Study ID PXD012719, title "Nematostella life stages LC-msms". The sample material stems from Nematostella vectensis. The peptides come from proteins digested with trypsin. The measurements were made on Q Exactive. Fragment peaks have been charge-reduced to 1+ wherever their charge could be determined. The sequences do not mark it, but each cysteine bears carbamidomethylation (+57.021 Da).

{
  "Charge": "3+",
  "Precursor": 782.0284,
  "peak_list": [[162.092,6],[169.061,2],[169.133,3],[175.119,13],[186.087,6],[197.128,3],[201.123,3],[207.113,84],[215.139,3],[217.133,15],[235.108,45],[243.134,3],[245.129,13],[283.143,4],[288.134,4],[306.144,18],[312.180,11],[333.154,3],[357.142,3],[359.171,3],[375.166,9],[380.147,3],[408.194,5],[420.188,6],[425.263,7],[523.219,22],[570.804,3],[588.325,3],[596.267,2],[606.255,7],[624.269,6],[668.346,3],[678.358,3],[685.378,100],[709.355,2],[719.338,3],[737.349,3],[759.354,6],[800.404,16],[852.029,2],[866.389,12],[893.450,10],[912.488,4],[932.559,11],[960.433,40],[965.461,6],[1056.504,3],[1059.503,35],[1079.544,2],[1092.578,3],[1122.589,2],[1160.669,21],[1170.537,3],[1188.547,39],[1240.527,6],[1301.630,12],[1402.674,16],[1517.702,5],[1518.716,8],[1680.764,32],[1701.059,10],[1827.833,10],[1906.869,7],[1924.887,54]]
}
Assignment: SFANPFYDTLEVCDPYLHR
Assignment confidence: 99%
Molecular formula: C107H150N26O32S
Monoisotopic mass: 2343.0630 Da
Error: +0.2 ppm
Matched intensity: 82%
Bond coverage: 17 of 18
Protein: Uncharacterized protein (NEMVEDRAFT_v1g239612, A7RNL0)
Precursor neutral mass: 2343.063 Da
Order not fixed by the main ion series: S1-F2
Explained peaks: y5 (685.378); a2 (207.113); y15 (1924.887); b2 (235.108); y7 (960.433); y9 (1188.547); y8 (1059.503); y13 (1680.764); internal PFYD (523.219); b3 (306.144); y6 (800.404); y11 (1402.674); internal PF-CO (217.133); y1 (175.119); internal PF (245.129); y10 (1301.630); y2 (312.180); y14 (1827.833); y12 M+1 (1518.716); y3 (425.263); y15-H2O (1906.869); b4 (420.188); internal AN (186.087); y12++ (759.354); internal PFYDT (624.269); internal PFY (408.194); y12 (1517.702); b3-H2O (288.134); y9-H2O (1170.537); internal LE (243.134); y4 (588.325); internal TL-H2O (197.128); internal NPF (359.171); internal FAN (333.154); y5-NH3 (668.346); internal TL (215.139); internal PFYDTL (737.349); internal YDT (380.147)